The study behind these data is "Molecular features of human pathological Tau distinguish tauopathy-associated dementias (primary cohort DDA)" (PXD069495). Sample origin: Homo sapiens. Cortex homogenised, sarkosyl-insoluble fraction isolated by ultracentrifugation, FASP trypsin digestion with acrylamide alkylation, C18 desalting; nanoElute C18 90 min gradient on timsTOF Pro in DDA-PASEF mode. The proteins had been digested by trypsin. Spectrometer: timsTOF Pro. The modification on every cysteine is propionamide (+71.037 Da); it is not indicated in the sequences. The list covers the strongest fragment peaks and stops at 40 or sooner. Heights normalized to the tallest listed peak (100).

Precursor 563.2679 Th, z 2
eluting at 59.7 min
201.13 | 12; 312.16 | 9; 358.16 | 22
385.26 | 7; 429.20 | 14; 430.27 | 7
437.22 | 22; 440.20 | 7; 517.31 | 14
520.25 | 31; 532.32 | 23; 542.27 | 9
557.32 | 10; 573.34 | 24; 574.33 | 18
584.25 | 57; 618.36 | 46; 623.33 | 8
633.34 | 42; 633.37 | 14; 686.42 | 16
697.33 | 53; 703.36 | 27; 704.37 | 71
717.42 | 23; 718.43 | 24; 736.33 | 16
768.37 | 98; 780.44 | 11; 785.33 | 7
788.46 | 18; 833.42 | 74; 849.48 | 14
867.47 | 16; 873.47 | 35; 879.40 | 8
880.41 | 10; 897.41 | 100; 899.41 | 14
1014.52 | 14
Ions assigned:
201.13 a2
358.16 b3
429.20 b4
437.22 y3
440.20 y7-H2O²⁺
520.25 y4-CH4SO
584.25 y4
633.34 y5-CH4SO
697.33 y5
704.37 y6-CH4SO
768.37 y6
833.42 y7-CH4SO
879.40 y7-H2O
897.41 y7
Top hit: DLEALM[Oxidation]FDR (very high, 99%)
PTMs: oxidation on M6
Calculated monoisotopic mass: 1124.5172 Da
Explained intensity: 59%
Bond coverage: 5 of 8
Protein match: Phosphoglucomutase-1 (PGM1, P36871)
Protein positions: 444-452
Measured neutral mass: 1124.521 Da